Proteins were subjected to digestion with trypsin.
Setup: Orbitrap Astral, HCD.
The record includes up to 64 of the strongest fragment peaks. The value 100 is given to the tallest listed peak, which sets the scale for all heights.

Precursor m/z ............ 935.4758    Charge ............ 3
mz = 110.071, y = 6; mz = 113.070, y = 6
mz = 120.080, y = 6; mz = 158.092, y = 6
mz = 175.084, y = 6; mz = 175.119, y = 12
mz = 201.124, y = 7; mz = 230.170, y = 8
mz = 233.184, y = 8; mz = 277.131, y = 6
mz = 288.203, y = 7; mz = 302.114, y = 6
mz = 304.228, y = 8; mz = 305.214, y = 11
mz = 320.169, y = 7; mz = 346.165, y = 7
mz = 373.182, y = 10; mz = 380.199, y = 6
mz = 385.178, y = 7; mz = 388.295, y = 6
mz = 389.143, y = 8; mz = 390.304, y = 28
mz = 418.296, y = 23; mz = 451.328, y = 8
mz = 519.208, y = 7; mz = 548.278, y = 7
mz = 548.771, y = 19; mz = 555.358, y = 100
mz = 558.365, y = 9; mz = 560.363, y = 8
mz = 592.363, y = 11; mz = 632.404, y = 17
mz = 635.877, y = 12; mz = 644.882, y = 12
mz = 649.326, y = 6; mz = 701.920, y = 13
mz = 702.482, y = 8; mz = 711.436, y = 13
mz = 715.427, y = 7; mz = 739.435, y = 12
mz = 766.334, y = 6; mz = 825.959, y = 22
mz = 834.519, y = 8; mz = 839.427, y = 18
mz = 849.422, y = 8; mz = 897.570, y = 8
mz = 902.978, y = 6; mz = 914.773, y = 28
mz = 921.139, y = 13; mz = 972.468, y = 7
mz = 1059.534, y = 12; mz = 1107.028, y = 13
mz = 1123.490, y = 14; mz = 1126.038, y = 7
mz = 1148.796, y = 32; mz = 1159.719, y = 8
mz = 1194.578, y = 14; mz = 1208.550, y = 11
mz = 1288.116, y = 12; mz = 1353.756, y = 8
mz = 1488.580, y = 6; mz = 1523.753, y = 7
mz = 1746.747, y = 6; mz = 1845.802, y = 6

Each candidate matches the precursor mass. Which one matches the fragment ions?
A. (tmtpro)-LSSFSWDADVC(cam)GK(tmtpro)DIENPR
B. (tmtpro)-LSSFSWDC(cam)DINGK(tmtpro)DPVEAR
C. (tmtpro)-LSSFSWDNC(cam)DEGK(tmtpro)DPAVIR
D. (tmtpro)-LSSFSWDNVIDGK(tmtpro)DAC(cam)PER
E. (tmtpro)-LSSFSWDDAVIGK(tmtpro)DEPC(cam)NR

Best fit: C
Per candidate, the matched b and y ions number 6 for A, 6 for B, 10 for C, 6 for D and 6 for E.

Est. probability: 0.99
Identified fragments:
* 555.358 = y5
* 390.304 = a1
* 418.296 = b1
* 839.427 = y12(2+)
* 1107.028 = y16(2+)
* 711.436 = a4
* 635.877 = y9-H2O(2+)
* 644.882 = y9(2+)
* 739.435 = b4
* 175.119 = y1
* 592.363 = b3
* 305.214 = intact tag
* 389.143 = internal SWD
* 1159.719 = y8
* 288.203 = y2
* 158.092 = y1-NH3
* 120.080 = imm. F